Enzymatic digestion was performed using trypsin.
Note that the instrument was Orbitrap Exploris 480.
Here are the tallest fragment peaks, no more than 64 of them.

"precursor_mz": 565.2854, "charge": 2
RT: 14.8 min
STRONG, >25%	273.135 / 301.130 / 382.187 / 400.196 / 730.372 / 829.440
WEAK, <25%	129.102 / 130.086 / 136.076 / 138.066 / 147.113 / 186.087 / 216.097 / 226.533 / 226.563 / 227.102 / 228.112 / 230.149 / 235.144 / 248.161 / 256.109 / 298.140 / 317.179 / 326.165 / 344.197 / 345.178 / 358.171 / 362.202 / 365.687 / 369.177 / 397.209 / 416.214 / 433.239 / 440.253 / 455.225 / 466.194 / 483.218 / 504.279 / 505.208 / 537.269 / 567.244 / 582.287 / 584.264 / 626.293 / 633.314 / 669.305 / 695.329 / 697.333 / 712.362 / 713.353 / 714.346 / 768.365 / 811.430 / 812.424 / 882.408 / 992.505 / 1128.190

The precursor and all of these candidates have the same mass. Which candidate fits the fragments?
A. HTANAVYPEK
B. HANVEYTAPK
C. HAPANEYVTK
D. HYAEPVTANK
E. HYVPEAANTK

E: HYVPEAANTK.

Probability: 99%
Fragment assignments: y1 at 147.113, y2 at 248.161, y3 at 362.202, y4 at 433.239, y5 at 504.279, y6 at 633.314, y7 at 730.372, y7++ at 365.687, y8 at 829.440, y9 at 992.505, b2 at 301.130, b3 at 400.196, b5 at 626.293, b6 at 697.333, b7 at 768.365, b8 at 882.408, y1-H2O at 129.102, y1-NH3 at 130.086, y2-H2O at 230.149, y3-H2O at 344.197, y3-NH3 at 345.178, y4-NH3 at 416.214, y7-H2O at 712.362, y7-NH3 at 713.353, y8-H2O at 811.430, y8-NH3 at 812.424, b3-H2O at 382.187, a2 at 273.135, internal AN at 186.087, internal NT at 216.097, internal PE at 227.102, internal PEA at 298.140, internal AANT at 358.171, internal PEAA at 369.177, internal VPEA at 397.209, internal PEAAN at 483.218, internal PEAANT at 584.264, imm. Y at 136.076